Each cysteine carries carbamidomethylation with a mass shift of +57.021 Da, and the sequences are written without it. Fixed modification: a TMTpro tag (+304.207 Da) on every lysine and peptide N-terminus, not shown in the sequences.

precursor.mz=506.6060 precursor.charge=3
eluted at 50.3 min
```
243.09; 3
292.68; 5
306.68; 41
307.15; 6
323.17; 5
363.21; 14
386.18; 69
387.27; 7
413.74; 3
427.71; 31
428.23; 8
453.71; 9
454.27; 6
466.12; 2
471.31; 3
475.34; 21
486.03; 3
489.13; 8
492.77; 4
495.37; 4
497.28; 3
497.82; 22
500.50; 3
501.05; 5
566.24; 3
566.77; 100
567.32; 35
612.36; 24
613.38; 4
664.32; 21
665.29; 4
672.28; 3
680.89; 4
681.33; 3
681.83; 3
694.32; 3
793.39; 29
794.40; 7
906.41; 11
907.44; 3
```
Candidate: VAHIEYDPNR
Estimated probability: 0.99
Close rivals: none close
Modifications: only the fixed ones
Chemical formula: C61[13C]7H105N17[15N]2O20
Mass error: +0.2 ppm
Precursor neutral mass: 1516.796 Da
Assigned peaks: 306.68 -> b3++, 363.21 -> b4++, 386.18 -> y3, 387.27 -> y3 iso1, 427.71 -> b5++, 453.71 -> y7++, 475.34 -> b2, 566.77 -> b7++, 612.36 -> b3, 613.38 -> b3 iso1, 664.32 -> y5, 665.29 -> y5 iso1, 672.28 -> b9++, 793.39 -> y6, 794.40 -> y6 iso1, 906.41 -> y7, 907.44 -> y7 iso1

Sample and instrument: The sample was sourced from Streptomyces formicae. Protein digestion was performed with trypsin. MS/MS on Orbitrap Eclipse, fragmentation by CID. Low-resolution MS/MS; allow 0.5 m/z on fragment masses.